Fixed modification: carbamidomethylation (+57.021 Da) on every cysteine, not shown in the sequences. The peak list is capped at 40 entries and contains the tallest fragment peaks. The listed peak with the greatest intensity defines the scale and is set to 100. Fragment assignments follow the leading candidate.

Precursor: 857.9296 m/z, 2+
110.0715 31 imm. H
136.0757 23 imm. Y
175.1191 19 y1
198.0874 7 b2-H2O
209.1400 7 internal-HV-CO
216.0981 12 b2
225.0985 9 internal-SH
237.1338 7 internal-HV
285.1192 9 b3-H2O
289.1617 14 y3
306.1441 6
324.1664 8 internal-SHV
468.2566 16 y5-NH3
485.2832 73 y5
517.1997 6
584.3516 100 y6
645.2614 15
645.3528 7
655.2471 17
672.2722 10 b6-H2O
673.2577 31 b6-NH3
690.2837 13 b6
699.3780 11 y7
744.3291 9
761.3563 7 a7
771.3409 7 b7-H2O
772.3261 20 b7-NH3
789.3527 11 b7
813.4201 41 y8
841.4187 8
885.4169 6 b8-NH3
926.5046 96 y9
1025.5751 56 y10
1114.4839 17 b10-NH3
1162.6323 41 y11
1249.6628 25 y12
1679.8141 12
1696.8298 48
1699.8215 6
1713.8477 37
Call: QSSYSHVINDVPVGGR (prob. 0.99)
Modifications: none | Mass error: +0.7 ppm | Bonds covered: 11 of 15 | Measured neutral mass: 1713.845 Da

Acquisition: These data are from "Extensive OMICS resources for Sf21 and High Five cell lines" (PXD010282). The study covers Spodoptera frugiperda and Trichoplusia ni. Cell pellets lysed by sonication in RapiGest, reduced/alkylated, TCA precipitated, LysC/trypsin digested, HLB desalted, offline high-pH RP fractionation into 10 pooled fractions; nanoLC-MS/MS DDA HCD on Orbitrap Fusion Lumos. Conditions of this sample: strain: Sf21; material: cells; extract: tryptic peptides, high pH reversed-phase prefractionated; method: MaxQuant Andromeda peak list, HCD FTMS. The protease used was trypsin. Processing: isotope clusters collapsed and converted to charge 1; other peaks left as measured.